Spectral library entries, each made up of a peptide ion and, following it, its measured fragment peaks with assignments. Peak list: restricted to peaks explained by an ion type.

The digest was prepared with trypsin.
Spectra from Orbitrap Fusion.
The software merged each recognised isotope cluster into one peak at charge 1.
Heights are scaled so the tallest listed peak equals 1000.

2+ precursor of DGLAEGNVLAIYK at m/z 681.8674
ion 129.102: 462 <y1-H2O>
ion 130.086: 122 <y1-NH3>
ion 136.076: 503 <imm(Y)>
ion 147.113: 437 <y1>
ion 258.145: 416 <a3>
ion 286.140: 1000 <b3>
ion 310.175: 354 <y2>
ion 357.177: 212 <b4>
ion 423.262: 177 <y3>
ion 494.294: 282 <y4>
ion 607.379: 250 <y5>
ion 877.508: 680 <y8>
ion 1006.559: 208 <y9>
ion 1077.595: 207 <y10>
ID confidence: 99%